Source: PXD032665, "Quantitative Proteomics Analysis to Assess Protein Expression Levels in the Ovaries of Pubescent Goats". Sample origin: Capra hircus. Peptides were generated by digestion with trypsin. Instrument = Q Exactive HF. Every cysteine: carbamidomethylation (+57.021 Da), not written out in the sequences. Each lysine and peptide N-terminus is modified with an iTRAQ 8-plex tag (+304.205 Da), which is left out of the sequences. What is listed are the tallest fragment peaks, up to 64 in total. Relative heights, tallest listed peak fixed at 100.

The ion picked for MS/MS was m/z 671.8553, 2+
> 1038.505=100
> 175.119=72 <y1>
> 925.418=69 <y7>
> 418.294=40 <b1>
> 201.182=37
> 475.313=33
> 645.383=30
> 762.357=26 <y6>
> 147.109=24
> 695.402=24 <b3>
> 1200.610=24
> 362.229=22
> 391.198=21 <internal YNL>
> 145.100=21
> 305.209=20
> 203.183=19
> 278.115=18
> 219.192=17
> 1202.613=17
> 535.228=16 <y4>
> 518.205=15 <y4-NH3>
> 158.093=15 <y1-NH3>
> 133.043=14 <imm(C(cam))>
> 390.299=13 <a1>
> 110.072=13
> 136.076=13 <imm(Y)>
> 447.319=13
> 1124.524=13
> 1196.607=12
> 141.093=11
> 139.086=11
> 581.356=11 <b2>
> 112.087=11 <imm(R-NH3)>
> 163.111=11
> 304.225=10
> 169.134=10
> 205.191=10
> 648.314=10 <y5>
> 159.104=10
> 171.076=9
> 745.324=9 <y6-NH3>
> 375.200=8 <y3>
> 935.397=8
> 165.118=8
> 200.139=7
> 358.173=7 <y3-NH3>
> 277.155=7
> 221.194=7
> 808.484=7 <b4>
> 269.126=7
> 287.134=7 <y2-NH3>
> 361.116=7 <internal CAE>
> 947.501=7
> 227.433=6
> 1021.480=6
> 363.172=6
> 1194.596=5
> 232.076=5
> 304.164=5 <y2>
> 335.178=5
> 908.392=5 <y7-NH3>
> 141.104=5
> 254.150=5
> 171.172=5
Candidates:
1. IYNLCAER - 99%
Formula: C51[13C]7H95N16[15N]O17S | Precursor error: -4.3 ppm | Intensity explained: 41% | Backbone bonds with an ion: 7 of 7 | Protein match: Phosphatidylinositol 3,4,5-trisphosphate 3-phosphatase and dual-specificity protein phosphatase PTEN (PTEN, A0A4Y5S4A7) | Species: Capra hircus | Measured neutral mass: 1341.696 Da